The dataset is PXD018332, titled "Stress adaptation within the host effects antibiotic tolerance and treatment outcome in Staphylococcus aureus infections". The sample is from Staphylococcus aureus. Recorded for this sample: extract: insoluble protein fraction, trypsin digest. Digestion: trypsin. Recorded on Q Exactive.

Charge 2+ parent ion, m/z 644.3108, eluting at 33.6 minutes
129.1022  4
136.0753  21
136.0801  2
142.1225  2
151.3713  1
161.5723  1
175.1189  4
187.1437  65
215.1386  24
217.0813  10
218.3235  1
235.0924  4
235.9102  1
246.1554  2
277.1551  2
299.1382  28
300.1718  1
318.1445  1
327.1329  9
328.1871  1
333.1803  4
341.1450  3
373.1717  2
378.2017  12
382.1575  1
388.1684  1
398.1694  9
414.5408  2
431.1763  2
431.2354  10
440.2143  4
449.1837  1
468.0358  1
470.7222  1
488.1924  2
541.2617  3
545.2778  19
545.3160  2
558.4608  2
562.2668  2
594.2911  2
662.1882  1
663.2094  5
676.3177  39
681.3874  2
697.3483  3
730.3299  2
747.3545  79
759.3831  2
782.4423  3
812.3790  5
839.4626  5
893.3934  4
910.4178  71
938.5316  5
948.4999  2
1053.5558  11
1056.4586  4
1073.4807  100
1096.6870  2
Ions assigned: 175.12 [y1 +R] | 246.16 [y2 +A] | 431.24 [y4 +GQ] | 545.28 [y5 +N] | 676.32 [y6 +M] | 747.35 [y7 +A] | 910.42 [y8 +Y] | 1073.48 [y9 +Y] | 215.14 [b2 +TI] | 378.20 [b3 +Y] | 541.26 [b4 +Y] | 730.33 [y7-NH3] | 893.39 [y8-NH3] | 1056.46 [y9-NH3] | 594.29 [b5-H2O] | 187.14 [a2] | 277.16 [int IY] | 299.14 [int YY-CO] | 327.13 [int YY] | 398.17 [int YYA] | 440.21 [int IYY] | 136.08 [imm Y]
ID: TIYYAMNGQAR
Certainty: 0.99
PTMs: none | Formula: C56H86N16O17S | Precursor error: -0.6 ppm | Bond coverage: 8 of 10 | Organism: Staphylococcus aureus | Neutral mass: 1286.607 Da | Stretches of unproven order: T1-I2, G8-Q9